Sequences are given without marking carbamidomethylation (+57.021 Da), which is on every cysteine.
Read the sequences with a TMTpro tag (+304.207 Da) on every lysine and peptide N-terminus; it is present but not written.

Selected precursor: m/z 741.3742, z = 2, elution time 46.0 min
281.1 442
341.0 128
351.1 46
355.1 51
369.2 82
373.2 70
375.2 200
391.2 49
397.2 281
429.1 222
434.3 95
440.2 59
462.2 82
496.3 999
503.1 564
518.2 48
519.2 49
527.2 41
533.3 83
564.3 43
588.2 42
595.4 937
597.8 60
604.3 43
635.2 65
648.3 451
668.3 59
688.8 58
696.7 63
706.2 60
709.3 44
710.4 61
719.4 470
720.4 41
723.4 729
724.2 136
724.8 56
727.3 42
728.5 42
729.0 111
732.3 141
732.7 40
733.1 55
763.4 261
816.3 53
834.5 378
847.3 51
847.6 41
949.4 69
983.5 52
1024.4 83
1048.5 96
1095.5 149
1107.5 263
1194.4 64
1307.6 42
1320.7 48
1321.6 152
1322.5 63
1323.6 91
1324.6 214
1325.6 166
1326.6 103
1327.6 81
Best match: EVADDGTDSIR
Estimated confidence: 0.99
Alternative assignments: none
PTMs: only the fixed ones
Chemical formula: C54[13C]7H101N15[15N]2O25
Mass error: +0.6 ppm
Explained intensity: 28%
Cleavages seen: 8 of 10
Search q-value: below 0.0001
Fragment annotation:
373.2	y7-H2O++
375.2	y3
434.3	b1
533.3	b2
604.3	b3
648.3	y6
719.4	b4
720.4	b4 13C
732.3	parent-H2O++
763.4	y7
834.5	b5
949.4	y9
1048.5	y10
1107.5	b8
1194.4	b9
1307.6	b10

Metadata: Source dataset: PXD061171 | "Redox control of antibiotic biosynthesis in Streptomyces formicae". The biological material was derived from Streptomyces formicae. Sample conditions: material: whole-cell biomass; medium: SFM agar; time: 5 days growth. Enzyme used for proteolysis: trypsin. Data were collected with CID fragmentation on Orbitrap Eclipse. Fragment m/z values are accurate only to about 0.5.